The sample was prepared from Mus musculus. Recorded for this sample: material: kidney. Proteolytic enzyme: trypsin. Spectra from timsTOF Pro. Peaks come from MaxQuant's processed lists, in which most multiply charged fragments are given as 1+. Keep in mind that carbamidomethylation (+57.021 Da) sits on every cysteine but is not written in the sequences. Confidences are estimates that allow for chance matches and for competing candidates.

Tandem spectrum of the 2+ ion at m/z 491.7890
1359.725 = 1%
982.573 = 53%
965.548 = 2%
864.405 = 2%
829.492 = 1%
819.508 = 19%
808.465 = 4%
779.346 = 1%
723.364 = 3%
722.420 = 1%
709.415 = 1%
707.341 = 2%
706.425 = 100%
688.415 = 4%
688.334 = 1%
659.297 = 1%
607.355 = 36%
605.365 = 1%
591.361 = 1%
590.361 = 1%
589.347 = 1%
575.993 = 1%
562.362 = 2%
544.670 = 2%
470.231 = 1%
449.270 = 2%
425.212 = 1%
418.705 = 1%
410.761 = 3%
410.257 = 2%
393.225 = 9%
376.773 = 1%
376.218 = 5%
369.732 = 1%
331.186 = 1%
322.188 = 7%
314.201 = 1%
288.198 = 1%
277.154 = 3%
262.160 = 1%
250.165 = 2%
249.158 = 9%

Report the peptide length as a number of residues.
7 amino acid residues.

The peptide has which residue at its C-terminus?
R, arginine.

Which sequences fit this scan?
YLVK[hydroxyisobutyryl]AFR
Estimated probability: 0.90

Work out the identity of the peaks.
a2	249.16
b2	277.15
y2	322.19
b3	376.22
y3	393.23
y6²⁺	410.26
a4	562.36
y4-H2O	589.35
b4	590.36
y4	607.36
y5	706.43
b6	808.47
y6	819.51
p	982.57

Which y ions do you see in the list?
y2, y3, y4, y5 and y6.